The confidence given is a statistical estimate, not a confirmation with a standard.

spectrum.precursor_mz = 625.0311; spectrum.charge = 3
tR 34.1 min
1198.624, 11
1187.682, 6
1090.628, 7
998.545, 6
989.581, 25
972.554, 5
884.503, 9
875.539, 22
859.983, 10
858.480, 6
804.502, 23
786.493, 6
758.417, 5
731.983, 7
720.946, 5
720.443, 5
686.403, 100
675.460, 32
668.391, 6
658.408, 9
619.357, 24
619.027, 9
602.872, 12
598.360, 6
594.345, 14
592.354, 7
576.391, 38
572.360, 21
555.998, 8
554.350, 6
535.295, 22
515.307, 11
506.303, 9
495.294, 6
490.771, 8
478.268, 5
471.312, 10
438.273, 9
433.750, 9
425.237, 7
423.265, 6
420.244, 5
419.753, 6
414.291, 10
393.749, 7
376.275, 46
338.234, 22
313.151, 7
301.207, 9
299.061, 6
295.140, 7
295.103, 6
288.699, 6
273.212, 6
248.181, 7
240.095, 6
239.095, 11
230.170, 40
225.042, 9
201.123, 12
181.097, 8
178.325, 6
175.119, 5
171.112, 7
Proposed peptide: [+229.1629]-ALGTNPTNAEVK[+72.0211]K[+229.1629]
P(correct): 0.75
Matched peaks: [(686.40, "b5"), (376.28, "y1"), (230.17, "intact tag"), (576.39, "y2"), (675.46, "y3"), (989.58, "y6"), (619.36, "prec-NH3 3+"), (804.50, "y4"), (875.54, "y5"), (338.23, "y3 2+"), (572.36, "b4"), (594.35, "y8 2+"), (1198.62, "b10"), (471.31, "b3"), (414.29, "b2"), (438.27, "y5 2+"), (619.03, "prec-H2O 3+"), (884.50, "b7"), (301.21, "b1"), (658.41, "a5"), (171.11, "internal LG"), (313.15, "internal TNP"), (1090.63, "y7"), (295.14, "internal TNP-H2O"), (393.75, "y4-H2O 2+"), (273.21, "a1"), (554.35, "b4-H2O"), (288.70, "y2 2+"), (998.55, "b8"), (1187.68, "y8"), (495.29, "y6 2+"), (786.49, "y4-H2O"), (668.39, "b5-H2O"), (972.55, "y6-NH3")]

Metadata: Species of origin: Mus musculus. Proteins were proteolysed with trypsin. Acquisition was done on Orbitrap Fusion Lumos.